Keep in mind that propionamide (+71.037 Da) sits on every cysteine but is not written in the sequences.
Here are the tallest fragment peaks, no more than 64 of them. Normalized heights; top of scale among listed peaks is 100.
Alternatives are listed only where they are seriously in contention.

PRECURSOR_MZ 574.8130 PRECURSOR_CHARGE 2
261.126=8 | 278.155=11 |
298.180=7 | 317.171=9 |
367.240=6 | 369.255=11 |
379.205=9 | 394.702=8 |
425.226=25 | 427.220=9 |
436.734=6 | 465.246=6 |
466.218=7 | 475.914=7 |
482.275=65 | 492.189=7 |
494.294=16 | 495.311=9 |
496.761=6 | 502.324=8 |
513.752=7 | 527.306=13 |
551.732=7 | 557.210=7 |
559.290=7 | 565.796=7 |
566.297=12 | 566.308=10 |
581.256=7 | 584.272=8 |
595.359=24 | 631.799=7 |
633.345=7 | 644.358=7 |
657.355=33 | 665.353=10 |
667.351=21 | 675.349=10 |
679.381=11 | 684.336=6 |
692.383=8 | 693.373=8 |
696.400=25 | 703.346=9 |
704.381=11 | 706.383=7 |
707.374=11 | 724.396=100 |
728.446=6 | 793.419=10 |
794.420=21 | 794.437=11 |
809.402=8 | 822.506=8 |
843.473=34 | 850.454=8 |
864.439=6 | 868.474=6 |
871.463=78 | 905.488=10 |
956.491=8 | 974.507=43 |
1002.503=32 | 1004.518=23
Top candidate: RPLDIEFMK
Conf.: toss-up, 50%
Other contenders: RPLDLEFMK - toss-up, 50%
Identified fragments for the first candidate: {"y2": 278.155, "y3": 425.226, "y5": 667.351, "y8++": 496.761, "b3": 367.240, "b4": 482.275, "b5": 595.359, "b5++": 298.180, "b6": 724.396, "b7": 871.463, "b8": 1002.503, "y2-NH3": 261.126, "y8-H2O": 974.507, "b4-NH3": 465.246, "b6-H2O": 706.383, "b6-NH3": 707.374, "a7": 843.473, "p-H2O++": 565.796, "p-NH3++": 566.297}

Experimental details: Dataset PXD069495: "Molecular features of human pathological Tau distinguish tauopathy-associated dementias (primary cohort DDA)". The sample under study is from Homo sapiens. Sample details: material: cerebral cortex; clinical group: chronic traumatic encephalopathy; extract: sarkosyl-insoluble fraction. Protease: trypsin. The experiment used timsTOF Pro as its mass spectrometer.